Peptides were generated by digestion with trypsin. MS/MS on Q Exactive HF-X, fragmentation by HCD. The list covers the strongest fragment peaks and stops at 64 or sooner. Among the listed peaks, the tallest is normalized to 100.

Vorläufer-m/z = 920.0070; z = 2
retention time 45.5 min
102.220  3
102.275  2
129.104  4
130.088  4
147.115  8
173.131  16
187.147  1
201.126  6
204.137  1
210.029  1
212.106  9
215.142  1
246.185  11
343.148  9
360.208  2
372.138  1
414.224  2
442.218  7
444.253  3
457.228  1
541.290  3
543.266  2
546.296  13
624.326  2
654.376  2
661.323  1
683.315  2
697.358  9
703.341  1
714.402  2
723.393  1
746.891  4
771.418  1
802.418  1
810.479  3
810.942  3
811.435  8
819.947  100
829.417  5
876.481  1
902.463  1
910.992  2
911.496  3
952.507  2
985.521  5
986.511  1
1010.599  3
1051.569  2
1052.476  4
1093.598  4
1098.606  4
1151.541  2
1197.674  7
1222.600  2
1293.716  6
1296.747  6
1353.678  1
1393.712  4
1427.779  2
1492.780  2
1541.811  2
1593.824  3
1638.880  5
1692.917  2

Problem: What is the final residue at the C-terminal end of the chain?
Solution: Lysine, K.

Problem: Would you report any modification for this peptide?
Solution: Negative.

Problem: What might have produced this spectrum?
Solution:
1) SIPNMVVIRPADGNEVK [very strong]

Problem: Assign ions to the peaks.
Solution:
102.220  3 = unassigned
102.275  2 = unassigned
129.104  4 = y1-18
130.088  4 = y1-17
147.115  8 = y1
173.131  16 = a2
187.147  1 = unassigned
201.126  6 = b2
204.137  1 = unassigned
210.029  1 = unassigned
212.106  9 = internal PN
215.142  1 = unassigned
246.185  11 = y2
343.148  9 = internal PNM
360.208  2 = unassigned
372.138  1 = unassigned
414.224  2 = unassigned
442.218  7 = internal PNMV
444.253  3 = unassigned
457.228  1 = unassigned
541.290  3 = y10-17^2+
543.266  2 = b5
546.296  13 = y5
624.326  2 = b6-18
654.376  2 = internal PNMVVI
661.323  1 = y6
683.315  2 = unassigned
697.358  9 = unassigned
703.341  1 = unassigned
714.402  2 = y13^2+
723.393  1 = b7-18
746.891  4 = unassigned
771.418  1 = y14^2+
802.418  1 = unassigned
810.479  3 = unassigned
810.942  3 = y15-18^2+
811.435  8 = y15-17^2+
819.947  100 = y15^2+
829.417  5 = y8
876.481  1 = y16^2+
902.463  1 = unassigned
910.992  2 = p-18^2+
911.496  3 = p-17^2+
952.507  2 = unassigned
985.521  5 = y9
986.511  1 = unassigned
1010.599  3 = b9
1051.569  2 = unassigned
1052.476  4 = unassigned
1093.598  4 = unassigned
1098.606  4 = y10
1151.541  2 = unassigned
1197.674  7 = y11
1222.600  2 = unassigned
1293.716  6 = b12
1296.747  6 = y12
1353.678  1 = unassigned
1393.712  4 = unassigned
1427.779  2 = y13
1492.780  2 = unassigned
1541.811  2 = unassigned
1593.824  3 = b15
1638.880  5 = y15
1692.917  2 = unassigned

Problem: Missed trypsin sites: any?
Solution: Count: 0.

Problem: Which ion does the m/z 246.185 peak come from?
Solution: Ion y2 is the peak at m/z 246.185: the last 2 residues (VK), charge 1+.

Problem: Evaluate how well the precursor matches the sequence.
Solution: Using the theoretical m/z of 919.9933, one obtains an error of +14.9 ppm.

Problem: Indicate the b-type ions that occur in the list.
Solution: b2, b5, b9, b12 and b15.